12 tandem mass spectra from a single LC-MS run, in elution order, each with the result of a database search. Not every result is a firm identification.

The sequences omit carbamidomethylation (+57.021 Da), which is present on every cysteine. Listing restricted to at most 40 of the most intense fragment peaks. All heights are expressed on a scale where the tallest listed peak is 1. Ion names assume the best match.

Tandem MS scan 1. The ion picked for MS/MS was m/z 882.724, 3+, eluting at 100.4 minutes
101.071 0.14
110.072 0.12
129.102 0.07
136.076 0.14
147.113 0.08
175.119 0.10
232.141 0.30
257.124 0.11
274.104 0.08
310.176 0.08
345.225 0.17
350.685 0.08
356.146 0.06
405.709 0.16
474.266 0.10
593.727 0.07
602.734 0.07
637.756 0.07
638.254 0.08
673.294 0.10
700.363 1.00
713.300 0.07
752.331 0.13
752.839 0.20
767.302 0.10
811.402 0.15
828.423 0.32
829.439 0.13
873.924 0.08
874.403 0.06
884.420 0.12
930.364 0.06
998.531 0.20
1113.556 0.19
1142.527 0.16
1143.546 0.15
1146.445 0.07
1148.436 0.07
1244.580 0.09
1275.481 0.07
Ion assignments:
immonium Q 101.071
immonium H 110.072
immonium Y 136.076
y1 175.119
y2 232.141
GAQ internal 257.124
SEG internal 274.104
y3 345.225
y6^2 350.685
PEE internal 356.146
y7-H2O^2 405.709
y4 474.266
b11-NH3^2 593.727
b12^2 637.756
b12^2 iso1 638.254
y6 700.363
b7 767.302
y7-NH3 811.402
y7 828.423
b8 930.364
y9 998.531
y10 1113.556
b10 1146.445
Potential peptides:
1) DNQHQGSYSEGAQMN(+0.98)GIQPEEIGR, 99%
Monoisotopic mass: 2645.1412 Da | Source protein: General vesicular transport factor p115 (USO1, O60763) | Protein's organism: Homo sapiens

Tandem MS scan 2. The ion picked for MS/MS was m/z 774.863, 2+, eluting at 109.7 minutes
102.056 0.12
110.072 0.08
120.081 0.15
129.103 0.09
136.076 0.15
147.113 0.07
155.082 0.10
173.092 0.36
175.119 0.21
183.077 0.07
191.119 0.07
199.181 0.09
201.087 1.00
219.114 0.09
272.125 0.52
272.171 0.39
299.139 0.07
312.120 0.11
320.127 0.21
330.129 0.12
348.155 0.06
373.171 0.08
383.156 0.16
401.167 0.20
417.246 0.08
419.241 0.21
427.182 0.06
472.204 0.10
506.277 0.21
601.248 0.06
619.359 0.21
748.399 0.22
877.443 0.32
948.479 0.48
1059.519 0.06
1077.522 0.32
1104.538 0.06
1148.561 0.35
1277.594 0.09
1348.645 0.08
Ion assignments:
immonium E 102.056
immonium F 120.081
a2 173.092
y1 175.119
b2-H2O 183.077
b2 201.087
b3 272.125
y2 272.171
EAE-H2O internal 312.120
EAE internal 330.129
a4 373.171
b4-H2O 383.156
b4 401.167
y3 419.241
b5 472.204
y4 506.277
b6 601.248
y5 619.359
y6 748.399
y7 877.443
y8 948.479
y9-H2O 1059.519
y9 1077.522
y10 1148.561
y11 1277.594
y12 1348.645
Potential peptides:
1) AEAEAQ(+0.98)AEELSFPR, 99%
Monoisotopic mass: 1547.7104 Da | Source protein: Pyruvate carboxylase, mitochondrial (PC, P11498) | Protein's organism: Homo sapiens

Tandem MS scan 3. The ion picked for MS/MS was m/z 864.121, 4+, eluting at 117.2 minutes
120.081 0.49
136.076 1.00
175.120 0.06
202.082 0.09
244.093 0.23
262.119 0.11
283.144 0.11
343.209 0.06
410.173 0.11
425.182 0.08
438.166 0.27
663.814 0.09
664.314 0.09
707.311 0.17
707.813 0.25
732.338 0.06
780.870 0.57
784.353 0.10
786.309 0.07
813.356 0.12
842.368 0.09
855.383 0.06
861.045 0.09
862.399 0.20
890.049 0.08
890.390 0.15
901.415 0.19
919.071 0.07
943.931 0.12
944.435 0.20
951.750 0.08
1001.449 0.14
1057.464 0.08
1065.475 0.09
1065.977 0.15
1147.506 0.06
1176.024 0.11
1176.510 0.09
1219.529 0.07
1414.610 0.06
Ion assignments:
immonium F 120.081
immonium Y 136.076
y1 175.120
NS internal 202.082
QD internal 244.093
FN internal 262.119
y3 343.209
a3 410.173
YFN internal 425.182
b3 438.166
y11^2 663.814
y11^2 iso1 664.314
y12^2 732.338
y13^2 780.870
b6 786.309
b21^3 813.356
y22^3 861.045
y14^2 862.399
y23^3 890.049
y23^3 iso1 890.390
y7 901.415
y24^3 919.071
y15^2 943.931
y15^2 iso1 944.435
y16^2 1001.449
y17^2 1065.475
y17^2 iso1 1065.977
b21^2 1219.529
Potential peptides:
1) (-17.03)-QYYFNSSGSSGYQDYYPHGRPDHYEEAPR, 99%
Monoisotopic mass: 3452.4395 Da | Source protein: Rhomboid-related protein 4 (RHBDD1, Q8TEB9) | Protein's organism: Homo sapiens

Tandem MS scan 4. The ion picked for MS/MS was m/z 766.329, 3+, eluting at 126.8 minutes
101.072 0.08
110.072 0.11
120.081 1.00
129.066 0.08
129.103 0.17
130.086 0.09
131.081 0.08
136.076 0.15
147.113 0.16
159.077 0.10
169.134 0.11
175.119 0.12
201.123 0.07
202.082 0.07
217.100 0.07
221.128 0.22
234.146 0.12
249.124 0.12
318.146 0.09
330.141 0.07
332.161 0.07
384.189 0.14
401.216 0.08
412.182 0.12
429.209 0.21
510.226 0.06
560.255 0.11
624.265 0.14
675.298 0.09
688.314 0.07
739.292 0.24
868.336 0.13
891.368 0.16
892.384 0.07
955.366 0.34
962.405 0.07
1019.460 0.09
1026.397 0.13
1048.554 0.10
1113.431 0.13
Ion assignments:
a2 101.072
immonium F 120.081
b2 129.066
y1-H2O 129.103
y1-NH3 130.086
SA-CO internal 131.081
y1 147.113
SA internal 159.077
SN internal 202.082
TF-CO internal 221.128
y2 234.146
TF internal 249.124
b4 330.141
a5 401.216
b5-NH3 412.182
b5 429.209
y4 510.226
b6 560.255
y5 624.265
y6-CH4SO 675.298
b7 688.314
y6 739.292
y7 868.336
y8-CH4SO 891.368
y8 955.366
y9-CH4SO 962.405
b10-H2O 1019.460
y9 1026.397
y10 1113.431
Potential peptides:
1) AGSNVMQTFTFSASEDNM(+15.99)ESK, 99%
Monoisotopic mass: 2295.9624 Da | Source protein: S-methylmethionine--homocysteine S-methyltransferase BHMT2 (BHMT2, Q9H2M3) | Protein's organism: Homo sapiens

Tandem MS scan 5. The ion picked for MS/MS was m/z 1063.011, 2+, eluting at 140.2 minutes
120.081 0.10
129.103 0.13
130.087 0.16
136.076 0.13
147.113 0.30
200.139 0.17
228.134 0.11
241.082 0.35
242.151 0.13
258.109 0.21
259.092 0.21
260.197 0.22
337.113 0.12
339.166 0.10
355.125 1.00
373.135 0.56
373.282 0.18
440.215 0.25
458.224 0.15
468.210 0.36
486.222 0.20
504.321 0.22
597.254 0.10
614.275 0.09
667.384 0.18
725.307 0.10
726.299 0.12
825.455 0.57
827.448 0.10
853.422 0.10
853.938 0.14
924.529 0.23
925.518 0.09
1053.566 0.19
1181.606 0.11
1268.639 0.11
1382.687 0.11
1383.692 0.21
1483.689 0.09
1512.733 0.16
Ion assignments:
y1-H2O 129.103
y1-NH3 130.087
immonium Y 136.076
y1 147.113
NL-CO internal 200.139
NL internal 228.134
b2-H2O 241.082
LQ internal 242.151
QE internal 258.109
b2 259.092
y2 260.197
b3-H2O 355.125
b3 373.135
y3 373.282
a4 458.224
b4-H2O 468.210
b4 486.222
y4 504.321
b5-NH3 597.254
b5 614.275
y5 667.384
b6-H2O 725.307
b6-NH3 726.299
y7 825.455
y8 924.529
y9 1053.566
y12 1382.687
Potential peptides:
1) EENLQENSQEVGTYMLLK, 99%
Monoisotopic mass: 2124.0045 Da | Source protein: Alanine--glyoxylate aminotransferase 2, mitochondrial (AGXT2, Q9BYV1) | Protein's organism: Homo sapiens

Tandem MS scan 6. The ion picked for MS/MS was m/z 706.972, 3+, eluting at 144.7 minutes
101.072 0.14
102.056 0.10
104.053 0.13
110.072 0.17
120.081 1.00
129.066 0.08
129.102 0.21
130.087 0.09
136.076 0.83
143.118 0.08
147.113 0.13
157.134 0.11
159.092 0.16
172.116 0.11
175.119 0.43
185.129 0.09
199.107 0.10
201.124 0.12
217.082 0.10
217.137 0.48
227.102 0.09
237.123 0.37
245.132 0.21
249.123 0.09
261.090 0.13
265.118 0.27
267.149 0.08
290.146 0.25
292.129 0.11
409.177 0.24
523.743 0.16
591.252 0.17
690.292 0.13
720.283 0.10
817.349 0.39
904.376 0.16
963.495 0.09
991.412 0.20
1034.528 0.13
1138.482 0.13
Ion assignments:
immonium Q 101.072
immonium E 102.056
immonium M 104.053
immonium F 120.081
immonium Y 136.076
immonium W 159.092
y1 175.119
PE-CO internal 199.107
a2 217.137
PE internal 227.102
b2 245.132
ME internal 261.090
y2 290.146
QY internal 292.129
y6^2 409.177
y4 591.252
b6 690.292
y6 817.349
y7 904.376
y8 991.412
y9 1138.482
Potential peptides:
1) MIMEGQYQFSSPEWDDR, 99%
Monoisotopic mass: 2117.8823 Da | Source protein: Phosphorylase b kinase gamma catalytic chain, liver/testis isoform (PHKG2, P15735) | Protein's organism: Homo sapiens

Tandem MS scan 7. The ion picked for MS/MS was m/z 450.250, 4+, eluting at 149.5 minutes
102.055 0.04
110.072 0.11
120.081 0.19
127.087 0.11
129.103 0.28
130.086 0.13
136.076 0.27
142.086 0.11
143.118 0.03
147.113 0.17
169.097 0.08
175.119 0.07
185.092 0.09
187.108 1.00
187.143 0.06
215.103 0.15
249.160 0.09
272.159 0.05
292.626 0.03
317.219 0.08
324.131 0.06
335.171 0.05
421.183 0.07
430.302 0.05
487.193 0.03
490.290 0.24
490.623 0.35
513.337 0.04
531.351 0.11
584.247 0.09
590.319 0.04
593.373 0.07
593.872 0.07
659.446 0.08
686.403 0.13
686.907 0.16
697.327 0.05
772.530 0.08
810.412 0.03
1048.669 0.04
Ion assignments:
immonium E 102.055
immonium H 110.072
y1-H2O 129.103
y1-NH3 130.086
immonium Y 136.076
y1 147.113
a2 187.108
b2 215.103
TLG internal 272.159
y3 317.219
GEH internal 324.131
PGEH internal 421.183
y4 430.302
GEHY internal 487.193
y13^3 490.290
y13^3 iso1 490.623
y5-H2O 513.337
y5 531.351
PGEHY internal 584.247
y10^2 593.373
y10^2 iso1 593.872
y6 659.446
y12^2 686.403
y12^2 iso1 686.907
PGEHYI internal 697.327
y7 772.530
y9 1048.669
Potential peptides:
1) DVDPGEHYILKTLGIK, 99%
Monoisotopic mass: 1796.9672 Da | Source protein: Arginase-1 (ARG1, P05089) | Protein's organism: Homo sapiens

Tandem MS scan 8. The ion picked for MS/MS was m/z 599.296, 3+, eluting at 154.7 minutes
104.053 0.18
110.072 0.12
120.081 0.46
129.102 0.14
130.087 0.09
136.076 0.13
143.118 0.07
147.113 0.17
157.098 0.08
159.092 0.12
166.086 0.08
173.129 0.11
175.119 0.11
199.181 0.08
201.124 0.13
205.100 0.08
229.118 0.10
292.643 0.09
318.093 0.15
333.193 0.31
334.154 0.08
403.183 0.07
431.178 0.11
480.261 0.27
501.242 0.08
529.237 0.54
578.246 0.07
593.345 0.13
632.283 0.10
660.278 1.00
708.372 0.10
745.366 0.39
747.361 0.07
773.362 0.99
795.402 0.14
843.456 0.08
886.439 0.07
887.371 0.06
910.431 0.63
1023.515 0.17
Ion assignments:
immonium M 104.053
immonium F 120.081
y1-H2O 129.102
y1-NH3 130.087
y1 147.113
immonium W 159.092
LN(+0.98)-CO internal 201.124
LN(+0.98) internal 229.118
N(+0.98)SD internal 318.093
y2 333.193
FW internal 334.154
LN(+0.98)SD internal 431.178
y3 480.261
b8^2 501.242
b4 529.237
y4 593.345
a5 632.283
b5 660.278
y5 708.372
a6 745.366
b6 773.362
y6 795.402
b7 886.439
y7 910.431
y8 1023.515
Potential peptides:
1) NREEMLLN(+0.98)SDIFWK, 99%
Monoisotopic mass: 1794.8611 Da | Source protein: 2-hydroxyacyl-CoA lyase 2 (ILVBL, A1L0T0) | Protein's organism: Homo sapiens

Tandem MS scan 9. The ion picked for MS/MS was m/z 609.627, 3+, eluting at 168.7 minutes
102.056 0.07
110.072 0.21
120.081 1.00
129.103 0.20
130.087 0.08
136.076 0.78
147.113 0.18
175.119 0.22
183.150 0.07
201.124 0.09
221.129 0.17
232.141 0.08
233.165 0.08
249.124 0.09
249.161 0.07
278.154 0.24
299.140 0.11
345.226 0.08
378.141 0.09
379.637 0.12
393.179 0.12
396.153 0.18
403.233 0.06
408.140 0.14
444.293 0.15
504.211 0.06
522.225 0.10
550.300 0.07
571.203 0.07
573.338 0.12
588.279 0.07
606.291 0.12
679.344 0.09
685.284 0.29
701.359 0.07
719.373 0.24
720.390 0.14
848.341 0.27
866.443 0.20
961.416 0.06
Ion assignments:
a1 102.056
immonium H 110.072
immonium F 120.081
y1-H2O 129.103
y1-NH3 130.087
immonium Y 136.076
y1 147.113
y2 278.154
b3-H2O 378.141
y3 393.179
b3 396.153
YED internal 408.140
y4-H2O 504.211
y4 522.225
YYED internal 571.203
b5-H2O 588.279
b5 606.291
y5 685.284
b6-H2O 701.359
b6 719.373
y6 848.341
b7 866.443
Potential peptides:
1) EEHPILFLYYEDMK, 99%
Monoisotopic mass: 1825.8597 Da | Source protein: Sulfotransferase 1B1 (SULT1B1, O43704) | Protein's organism: Homo sapiens

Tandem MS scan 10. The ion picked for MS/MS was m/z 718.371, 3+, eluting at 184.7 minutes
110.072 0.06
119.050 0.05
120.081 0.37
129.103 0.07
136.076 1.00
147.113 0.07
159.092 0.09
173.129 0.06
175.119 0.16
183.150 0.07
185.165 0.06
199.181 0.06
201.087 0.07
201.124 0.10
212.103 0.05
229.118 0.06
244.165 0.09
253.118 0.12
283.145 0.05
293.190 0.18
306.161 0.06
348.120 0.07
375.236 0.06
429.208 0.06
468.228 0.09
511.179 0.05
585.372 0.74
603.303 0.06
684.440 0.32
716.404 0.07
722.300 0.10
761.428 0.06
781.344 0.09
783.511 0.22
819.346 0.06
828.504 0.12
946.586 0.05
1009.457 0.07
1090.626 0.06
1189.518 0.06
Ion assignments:
immonium F 120.081
immonium Y 136.076
a2 173.129
y1 175.119
b2 201.124
y5^2 293.190
y3 375.236
y5 585.372
y6 684.440
y13^2 716.404
b6 722.300
y7 783.511
b7 819.346
y10 1090.626
b11-H2O 1189.518
Potential peptides:
1) LSYQN(+0.98)DPPFGSYVVPITVR, 70%
2) LSYQ(+0.98)NDPPFGSYVVPITVR, 30%
Source protein: Desmocollin-2 (DSC2, Q02487) | Protein's organism: Homo sapiens

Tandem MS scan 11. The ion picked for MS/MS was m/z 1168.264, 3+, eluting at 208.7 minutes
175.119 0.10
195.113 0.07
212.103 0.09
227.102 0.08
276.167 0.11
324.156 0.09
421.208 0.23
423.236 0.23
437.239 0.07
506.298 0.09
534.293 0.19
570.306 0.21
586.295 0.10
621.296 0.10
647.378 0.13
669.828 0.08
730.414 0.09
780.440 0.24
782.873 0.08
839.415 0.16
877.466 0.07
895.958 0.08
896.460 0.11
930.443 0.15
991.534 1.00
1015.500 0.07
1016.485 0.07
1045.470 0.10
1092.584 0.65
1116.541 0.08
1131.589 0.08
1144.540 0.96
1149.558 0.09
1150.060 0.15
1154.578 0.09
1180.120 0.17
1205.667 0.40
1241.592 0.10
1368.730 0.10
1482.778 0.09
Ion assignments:
y1 175.119
PP internal 195.113
PN internal 212.103
EP internal 227.102
y2 276.167
EPP internal 324.156
EPPP internal 421.208
y3 423.236
PPEL internal 437.239
PPPEL internal 534.293
y4 570.306
b5 586.295
b11^2 621.296
PPPELL internal 647.378
b12^2 669.828
y6 780.440
b14^2 782.873
b15^2 839.415
y7-NH3 877.466
b16^2 895.958
b16^2 iso1 896.460
y8 991.534
b9 1015.500
y9 1092.584
a10 1116.541
y19^2 1131.589
b10 1144.540
b20^2 1149.558
b20^2 iso1 1150.060
y20^2 1180.120
y10 1205.667
b11 1241.592
y11 1368.730
y12 1482.778
Potential peptides:
1) VN(+0.98)SQRPFNAEPPPELLTENYITPNPIFFTR, 70%
2) VNSQ(+0.98)RPFNAEPPPELLTENYITPNPIFFTR, 25%
Source protein: Sulfite oxidase, mitochondrial (SUOX, P51687) | Protein's organism: Homo sapiens

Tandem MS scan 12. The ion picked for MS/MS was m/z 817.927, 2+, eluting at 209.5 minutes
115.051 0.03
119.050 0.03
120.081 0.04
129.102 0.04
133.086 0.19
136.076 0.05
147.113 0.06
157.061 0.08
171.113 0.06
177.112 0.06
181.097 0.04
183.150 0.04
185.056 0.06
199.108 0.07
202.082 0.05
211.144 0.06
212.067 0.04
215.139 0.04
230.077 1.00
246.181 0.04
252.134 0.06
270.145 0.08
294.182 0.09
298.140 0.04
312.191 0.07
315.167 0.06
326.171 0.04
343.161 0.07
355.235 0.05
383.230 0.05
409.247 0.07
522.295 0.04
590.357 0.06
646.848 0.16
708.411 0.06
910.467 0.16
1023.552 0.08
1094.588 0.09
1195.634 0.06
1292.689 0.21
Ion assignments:
y1-H2O 129.102
immonium Y 136.076
y1 147.113
PT-CO internal 171.113
PT-H2O internal 181.097
LP-CO internal 183.150
PT internal 199.108
a2 202.082
LP internal 211.144
b2-H2O 212.067
b2 230.077
y2 246.181
PTA-H2O internal 252.134
PTA internal 270.145
LPT-H2O internal 294.182
LPT internal 312.191
a3 315.167
N(+0.98)LP internal 326.171
b3 343.161
LPTA internal 383.230
y3 409.247
y11^2 646.848
y5 708.411
y7 910.467
y8 1023.552
y9 1094.588
y10 1195.634
y11 1292.689
Potential peptides:
1) NN(+0.98)LPTAISDWLYVK, 75%
2) N(+0.98)NLPTAISDWLYVK, 25%
Source protein: Flavin-containing monooxygenase 3 (FMO3, P31513) | Protein's organism: Homo sapiens

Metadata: Sample from Homo sapiens. Sample details: method: Q Exactive, LC-MS/MS. Digestion: trypsin. The spectra were recorded with HCD fragmentation.